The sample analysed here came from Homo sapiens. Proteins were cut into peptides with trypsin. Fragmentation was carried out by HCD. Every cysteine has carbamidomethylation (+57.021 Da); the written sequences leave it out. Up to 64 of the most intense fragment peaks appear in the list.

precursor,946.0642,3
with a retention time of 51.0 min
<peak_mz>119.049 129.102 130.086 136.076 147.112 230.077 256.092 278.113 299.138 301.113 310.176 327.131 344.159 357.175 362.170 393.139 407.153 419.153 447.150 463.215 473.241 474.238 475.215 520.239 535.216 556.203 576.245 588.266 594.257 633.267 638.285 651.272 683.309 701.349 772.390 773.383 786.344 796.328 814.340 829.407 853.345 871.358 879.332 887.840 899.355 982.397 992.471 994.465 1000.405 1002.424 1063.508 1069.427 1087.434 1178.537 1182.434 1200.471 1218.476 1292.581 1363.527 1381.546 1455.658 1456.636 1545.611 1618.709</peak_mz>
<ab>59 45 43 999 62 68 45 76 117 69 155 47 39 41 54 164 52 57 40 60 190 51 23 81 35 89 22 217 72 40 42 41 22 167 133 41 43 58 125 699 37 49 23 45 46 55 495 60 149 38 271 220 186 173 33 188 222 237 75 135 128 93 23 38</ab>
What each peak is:
147.112,y1
310.176,y2
473.241,y3
588.266,y4
701.349,y5
772.390,y6
829.407,y7
992.471,y8
1063.508,y9
1178.537,y10
1292.581,y11
1455.658,y12
1618.709,y13
362.170,b3
463.215,b4
594.257,b5
651.272,b6
814.340,b7
871.358,b8
1000.405,b9
1087.434,b10
1218.476,b11
1381.546,b12
129.102,y1-H2O
130.086,y1-NH3
638.285,y11-NH3^2
344.159,b3-H2O
576.245,b5-H2O
633.267,b6-H2O
796.328,b7-H2O
853.345,b8-H2O
982.397,b9-H2O
1069.427,b10-H2O
1200.471,b11-H2O
1363.527,b12-H2O
786.344,a7
230.077,int. ND
278.113,int. YN
299.138,int. YY-CO
301.113,int. NDA
327.131,int. YY
357.175,int. GALD
393.139,int. YND
407.153,int. GYGE
556.203,int. YYND
136.076,Imm-Y
Sequences that fit:
- TPYTMGYGESMYYNDAYGALDYYK 98%
Modified residues: none
Molecular formula: C130H174N26O42S2
Calculated mass: 2835.1720 Da
Share of listed intensity explained: 89%
Organism: Homo sapiens
Measured neutral mass: 2835.171 Da